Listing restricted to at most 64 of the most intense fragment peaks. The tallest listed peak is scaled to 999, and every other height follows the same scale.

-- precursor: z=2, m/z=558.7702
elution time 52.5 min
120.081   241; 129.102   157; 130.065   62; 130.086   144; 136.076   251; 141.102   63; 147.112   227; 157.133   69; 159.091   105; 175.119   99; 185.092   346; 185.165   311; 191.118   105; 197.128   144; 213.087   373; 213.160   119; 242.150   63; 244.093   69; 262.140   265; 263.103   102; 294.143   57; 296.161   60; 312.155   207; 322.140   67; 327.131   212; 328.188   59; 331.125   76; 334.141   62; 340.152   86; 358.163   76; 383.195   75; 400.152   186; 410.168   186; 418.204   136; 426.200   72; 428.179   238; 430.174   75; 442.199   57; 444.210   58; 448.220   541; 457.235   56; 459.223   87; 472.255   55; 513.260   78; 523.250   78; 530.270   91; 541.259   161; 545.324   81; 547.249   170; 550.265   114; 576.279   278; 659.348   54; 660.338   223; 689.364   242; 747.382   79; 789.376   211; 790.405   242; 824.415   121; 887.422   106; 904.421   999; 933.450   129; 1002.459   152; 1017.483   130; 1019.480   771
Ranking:
* PDNTIQWDK, probability 0.99
Molecular formula: C49H73N13O17
Precursor mass error: +1.0 ppm
Cleavages seen: 8 of 8
Species: Mycobacterium tuberculosis
Peak identities: 129.102 = y1-H2O, 130.086 = y1-NH3, 147.112 = y1, 159.091 = imm W, 185.092 = a2, 213.087 = b2, 242.150 = IQ internal, 262.140 = y2, 327.131 = b3, 331.125 = DNT internal, 410.168 = b4-H2O, 428.179 = b4, 430.174 = QWD internal, 444.210 = DNTI internal, 448.220 = y3, 523.250 = b5-H2O, 541.259 = b5, 576.279 = y4, 689.364 = y5, 790.405 = y6, 887.422 = y7-NH3, 1002.459 = y8-NH3, 1019.480 = y8
Another precursor seems to contribute: VLDELEGEGR (2+, m/z 558.78): 175.119 = y1, 213.160 = b2, 328.188 = b3, 418.204 = y4, 547.249 = y5, 789.376 = y7, 1017.483 = y9

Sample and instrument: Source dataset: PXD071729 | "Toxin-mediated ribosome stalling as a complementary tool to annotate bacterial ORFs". Organism(s): Mycobacterium tuberculosis H37Rv. Digestion enzyme: trypsin. Analysis was carried out on Orbitrap Eclipse.